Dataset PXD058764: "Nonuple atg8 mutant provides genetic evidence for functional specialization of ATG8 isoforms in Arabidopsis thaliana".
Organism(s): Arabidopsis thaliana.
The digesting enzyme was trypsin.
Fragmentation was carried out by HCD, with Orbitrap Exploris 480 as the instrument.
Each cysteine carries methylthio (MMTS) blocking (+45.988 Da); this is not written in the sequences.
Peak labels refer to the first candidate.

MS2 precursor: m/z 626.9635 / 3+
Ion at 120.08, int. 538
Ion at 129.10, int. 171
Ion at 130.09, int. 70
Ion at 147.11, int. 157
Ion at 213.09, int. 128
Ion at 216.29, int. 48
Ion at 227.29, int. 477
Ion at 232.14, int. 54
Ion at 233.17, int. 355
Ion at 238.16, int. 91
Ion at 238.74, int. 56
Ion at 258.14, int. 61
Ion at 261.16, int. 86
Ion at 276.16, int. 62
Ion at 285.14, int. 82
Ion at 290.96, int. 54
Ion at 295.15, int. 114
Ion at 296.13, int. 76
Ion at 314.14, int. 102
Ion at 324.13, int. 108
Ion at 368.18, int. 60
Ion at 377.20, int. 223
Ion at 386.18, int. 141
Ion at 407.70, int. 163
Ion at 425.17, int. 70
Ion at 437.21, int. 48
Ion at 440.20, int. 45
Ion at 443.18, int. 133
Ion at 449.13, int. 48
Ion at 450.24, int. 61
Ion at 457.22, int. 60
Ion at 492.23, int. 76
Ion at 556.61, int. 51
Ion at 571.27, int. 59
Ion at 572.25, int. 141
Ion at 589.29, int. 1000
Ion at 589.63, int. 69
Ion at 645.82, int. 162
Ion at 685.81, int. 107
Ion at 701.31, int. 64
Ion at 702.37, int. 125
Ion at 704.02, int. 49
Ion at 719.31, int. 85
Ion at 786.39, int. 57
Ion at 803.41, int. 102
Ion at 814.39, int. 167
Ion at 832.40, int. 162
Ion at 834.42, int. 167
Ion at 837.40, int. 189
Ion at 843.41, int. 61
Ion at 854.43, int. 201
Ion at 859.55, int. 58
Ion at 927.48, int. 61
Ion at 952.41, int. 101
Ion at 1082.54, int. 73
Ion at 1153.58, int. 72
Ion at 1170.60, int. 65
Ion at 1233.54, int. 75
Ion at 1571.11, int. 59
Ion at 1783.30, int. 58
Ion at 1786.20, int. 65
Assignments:
- 147.11: y1
- 276.16: y2
- 377.20: y3
- 492.23: y4
- 589.29: y5
- 295.15: y5++
- 702.37: y6
- 803.41: y7
- 952.41: y8
- 1233.54: y11
- 685.81: y12++
- 261.16: b2
- 814.39: b7
- 407.70: b7++
- 129.10: y1-H2O
- 130.09: y1-NH3
- 258.14: y2-H2O
- 571.27: y5-H2O
- 786.39: y7-NH3
- 233.17: a2
- 213.09: internal-PD
- 285.14: internal-FH
- 296.13: internal-PDT-H2O
- 314.14: internal-PDT
- 368.18: internal-TFH-H2O
- 386.18: internal-TFH
- 443.18: internal-PDTE
- 457.22: internal-TFHA
- 120.08: imm. F
Possible sequences:
* LFTFHAD[-18.0106]ICTLPDTEK (0.85)
Modifications: dehydration on D7; Formula: C85H127N19O25S2; Precursor mass error: -0.3 ppm; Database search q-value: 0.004; Protein: Albumin (ALB, P02769); Precursor neutral mass: 1877.869 Da